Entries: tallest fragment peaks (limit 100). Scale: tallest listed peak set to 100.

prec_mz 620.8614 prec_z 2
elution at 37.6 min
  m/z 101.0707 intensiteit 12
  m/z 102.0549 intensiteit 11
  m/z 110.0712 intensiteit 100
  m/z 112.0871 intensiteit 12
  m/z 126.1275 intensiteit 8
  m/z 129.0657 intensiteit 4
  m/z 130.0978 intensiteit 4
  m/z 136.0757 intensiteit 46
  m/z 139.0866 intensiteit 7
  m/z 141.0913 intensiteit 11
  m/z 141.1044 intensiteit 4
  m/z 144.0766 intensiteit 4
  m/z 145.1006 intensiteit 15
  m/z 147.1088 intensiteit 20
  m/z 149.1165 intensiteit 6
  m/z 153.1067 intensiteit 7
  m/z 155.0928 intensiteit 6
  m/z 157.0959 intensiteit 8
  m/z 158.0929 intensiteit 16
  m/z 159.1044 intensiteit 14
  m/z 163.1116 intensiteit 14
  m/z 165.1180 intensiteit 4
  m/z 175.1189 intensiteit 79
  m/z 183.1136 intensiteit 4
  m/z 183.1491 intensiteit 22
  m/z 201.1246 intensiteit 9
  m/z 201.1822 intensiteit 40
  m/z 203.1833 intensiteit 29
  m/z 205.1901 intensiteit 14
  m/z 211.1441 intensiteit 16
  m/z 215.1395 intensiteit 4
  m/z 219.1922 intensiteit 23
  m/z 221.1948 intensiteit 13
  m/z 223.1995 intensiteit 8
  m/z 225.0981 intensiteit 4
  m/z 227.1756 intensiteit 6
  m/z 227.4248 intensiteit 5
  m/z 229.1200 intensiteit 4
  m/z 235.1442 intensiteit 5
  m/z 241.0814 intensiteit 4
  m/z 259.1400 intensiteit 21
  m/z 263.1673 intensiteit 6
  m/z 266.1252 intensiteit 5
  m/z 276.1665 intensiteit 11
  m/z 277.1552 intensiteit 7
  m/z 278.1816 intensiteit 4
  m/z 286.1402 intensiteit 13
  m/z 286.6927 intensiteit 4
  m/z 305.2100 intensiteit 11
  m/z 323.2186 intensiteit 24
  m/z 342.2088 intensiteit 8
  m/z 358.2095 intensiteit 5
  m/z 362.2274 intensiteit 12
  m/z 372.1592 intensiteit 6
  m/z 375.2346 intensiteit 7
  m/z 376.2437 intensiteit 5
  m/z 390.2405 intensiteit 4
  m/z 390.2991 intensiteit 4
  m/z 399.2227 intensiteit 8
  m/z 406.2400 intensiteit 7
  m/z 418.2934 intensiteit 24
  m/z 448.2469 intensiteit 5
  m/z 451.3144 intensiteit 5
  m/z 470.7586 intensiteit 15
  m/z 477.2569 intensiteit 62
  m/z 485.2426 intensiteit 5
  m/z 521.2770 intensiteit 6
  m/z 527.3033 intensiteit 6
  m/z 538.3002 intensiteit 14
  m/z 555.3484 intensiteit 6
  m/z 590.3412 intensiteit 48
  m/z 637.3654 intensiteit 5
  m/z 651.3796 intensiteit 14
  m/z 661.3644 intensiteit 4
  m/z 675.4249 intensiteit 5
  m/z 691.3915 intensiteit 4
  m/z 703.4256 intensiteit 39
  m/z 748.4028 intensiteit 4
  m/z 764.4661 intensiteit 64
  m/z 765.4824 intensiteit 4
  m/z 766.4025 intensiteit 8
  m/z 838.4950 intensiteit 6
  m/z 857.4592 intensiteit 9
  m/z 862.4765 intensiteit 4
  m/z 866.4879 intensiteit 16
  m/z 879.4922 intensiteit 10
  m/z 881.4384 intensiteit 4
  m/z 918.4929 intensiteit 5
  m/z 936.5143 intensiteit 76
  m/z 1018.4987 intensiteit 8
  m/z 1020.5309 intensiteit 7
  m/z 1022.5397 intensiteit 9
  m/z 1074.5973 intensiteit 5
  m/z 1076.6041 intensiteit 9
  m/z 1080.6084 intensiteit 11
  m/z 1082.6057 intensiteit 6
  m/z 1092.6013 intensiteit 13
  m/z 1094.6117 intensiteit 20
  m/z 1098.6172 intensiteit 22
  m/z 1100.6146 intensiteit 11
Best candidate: [+304.2054]-GDIIYVTR [confident]
Modified residues: an iTRAQ 8-plex tag on the N-terminus
Molecular formula: C49[13C]7H93N14[15N]O16
Monoisotopic mass: 1239.7130 Da
Mass error: -3.8 ppm
Share of listed intensity explained: 36%
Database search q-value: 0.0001
Protein: Rac/Cdc42 guanine nucleotide exchange factor 6 (ARHGEF6, A0A452DK22)
Residues: 208-215
Organism: Capra hircus
Observed mass: 1239.708 Da
Peak annotations: 112.0871: immonium R-NH3, 136.0757: immonium Y, 158.0929: y1-NH3+, 175.1189: y1+, 259.1400: y2-NH3+, 276.1665: y2+, 305.2100: whole tag, 358.2095: y3-NH3+, 362.2274: b1+, 375.2346: y3+, 390.2405: int(IIY), 477.2569: b2+, 521.2770: y4-NH3+, 538.3002: y4+, 590.3412: b3+, 651.3796: y5+, 703.4256: b4+, 764.4661: y6+, 838.4950: a5+, 862.4765: y7-NH3+, 866.4879: b5+, 879.4922: y7+

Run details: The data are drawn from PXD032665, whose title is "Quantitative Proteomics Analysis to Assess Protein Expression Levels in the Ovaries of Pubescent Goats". The sample originates from Capra hircus. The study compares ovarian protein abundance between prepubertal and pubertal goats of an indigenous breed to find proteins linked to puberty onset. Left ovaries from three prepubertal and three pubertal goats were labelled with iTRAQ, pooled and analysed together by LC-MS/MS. Sample details: strain: Anhui white goat; material: ovary; itraq mix: prepubertal and pubertal ovaries. Proteins were digested with trypsin. Tandem mass spectra were obtained on Q Exactive HF.